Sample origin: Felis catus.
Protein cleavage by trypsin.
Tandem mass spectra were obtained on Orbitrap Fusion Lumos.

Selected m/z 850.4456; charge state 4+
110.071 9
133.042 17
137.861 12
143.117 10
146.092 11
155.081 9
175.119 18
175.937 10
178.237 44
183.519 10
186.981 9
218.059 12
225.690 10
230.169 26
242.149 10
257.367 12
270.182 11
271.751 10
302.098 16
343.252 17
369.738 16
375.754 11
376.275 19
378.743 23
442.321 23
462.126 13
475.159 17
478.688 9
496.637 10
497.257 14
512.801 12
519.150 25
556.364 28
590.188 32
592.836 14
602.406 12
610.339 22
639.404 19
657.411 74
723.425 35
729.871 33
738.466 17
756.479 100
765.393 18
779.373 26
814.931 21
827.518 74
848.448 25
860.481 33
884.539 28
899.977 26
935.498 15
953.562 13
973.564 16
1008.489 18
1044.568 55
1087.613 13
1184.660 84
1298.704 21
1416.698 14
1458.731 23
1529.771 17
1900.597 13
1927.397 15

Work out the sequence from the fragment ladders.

The 4+ precursor at m/z 850.4456 corresponds to a neutral mass of 3397.753 Da.

y ions read from the C-terminal end; the starting point is water plus a proton (19.018):
y1 175.119: +156.101 = R
y? 497.257: +322.138 = a gap (residues unknown)
y? 610.339: +113.082 = L/I
y? 723.425: +113.086 = L/I
y? 860.481: +137.056 = H
y? 973.564: +113.083 = L/I
y? 1087.613: +114.049 = N
y? 1184.660: +97.047 = P
y? 1298.704: +114.044 = N
y? 1458.731: +160.027 = C(+57.02)
The last y ion falls 1940.03 short of MH+, which corresponds to a gap (residues unknown)

Beginning at a proton (1.007), read the b ions from the N-terminus:
b1 343.252: +342.245 = L/I with the terminal +229.16
b2 442.321: +99.069 = V
b3 556.364: +114.043 = N
b4 657.411: +101.047 = T
b5 756.479: +99.068 = V
b6 827.518: +71.039 = A
b7 884.539: +57.021 = G
b8 1044.568: +160.029 = C(+57.02)
b? 1416.698: +372.130 = a gap (residues unknown)
b? 1529.771: +113.073 = L/I

Between the cleavages of b 1529.771 and y 1458.731, by the precursor mass: 411.27 = a gap (residues unknown)

That gives [+229.1629]-LVNTVAGC[+57.0215][gap 372.130]L[gap 411.27]C[+57.0215]NPNLHLL[gap 322.138]R; these steps do not settle the rest. Any L could be I.

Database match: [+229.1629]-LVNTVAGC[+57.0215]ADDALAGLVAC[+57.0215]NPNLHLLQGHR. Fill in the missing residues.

- ADDA: calculated 372.128, observed 372.130
- AGLVA: calculated 411.248, observed 411.27
- QGH: calculated 322.139, observed 322.138
Its calculated mass is 3397.755 Da, and the precursor gives 3397.753.

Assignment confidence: 99%
Labelled peaks:
110.07  imm H
133.04  imm C(cam)
175.12  y1
218.06  internal GC[+57.0215]
230.17  tag ion
242.15  internal LQ
270.18  internal GLV
302.10  internal ADD
343.25  b1
442.32  b2
462.13  internal C[+57.0215]ADD
497.26  y4
556.36  b3
592.84  y10^2
610.34  y5
639.40  b4-H2O
657.41  b4
723.43  y6
729.87  y12^2
738.47  b5-H2O
756.48  b5
765.39  y13^2
814.93  y14^2
827.52  b6
860.48  y7
884.54  b7
899.98  y16^2
935.50  y17^2
973.56  y8
1044.57  b8
1087.61  y9
1184.66  y10
1298.70  y11
1416.70  b12
1458.73  y12
1529.77  b13